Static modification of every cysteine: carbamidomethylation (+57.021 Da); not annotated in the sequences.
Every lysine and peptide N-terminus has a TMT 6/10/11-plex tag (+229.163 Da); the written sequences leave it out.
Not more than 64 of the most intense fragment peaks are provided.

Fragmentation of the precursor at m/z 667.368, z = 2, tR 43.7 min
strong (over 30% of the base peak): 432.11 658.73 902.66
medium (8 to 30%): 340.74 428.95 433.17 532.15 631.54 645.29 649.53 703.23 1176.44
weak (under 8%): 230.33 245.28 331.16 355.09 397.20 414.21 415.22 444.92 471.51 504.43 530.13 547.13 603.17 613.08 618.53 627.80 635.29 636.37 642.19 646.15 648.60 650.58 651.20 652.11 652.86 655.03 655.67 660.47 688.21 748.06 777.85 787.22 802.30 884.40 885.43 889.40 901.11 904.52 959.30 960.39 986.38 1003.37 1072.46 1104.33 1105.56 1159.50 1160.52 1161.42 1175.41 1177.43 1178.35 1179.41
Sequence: TNSVGVDGISR (99%)
PTMs: only the fixed ones | Elemental formula: C52[13C]4H97N16[15N]O20 | Intensity explained: 54% | Cleavages seen: 10 of 10 | Species: Mus musculus | Order not fixed by the main ion series: none
Assignments:
  902.66 b7
  432.11 y4
  433.17 y4 iso1
  631.54 b4
  703.23 y7
  532.15 b3
  787.22 b6
  1072.46 b9
  959.30 b8
  889.40 y9
  414.21 y4-H2O
  1003.37 y10
  688.21 b5
  802.30 y8
  547.13 y5
  1159.50 b10
  331.16 b1
  960.39 b8 iso1
  884.40 b7-H2O
  603.17 a4
  1160.52 b10 iso1

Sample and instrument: The study covers Homo sapiens and Mus musculus. Experimental condition: material: hippocampus; tmt channels: Ubqln2 knockout and wild type littermates mixed; method: TMT10-plex SPS-MS3, Orbitrap Fusion; fraction: 11. Proteins were cut into peptides with trypsin. Fragmentation: CID. Expect fragment mass errors of up to 0.5 m/z.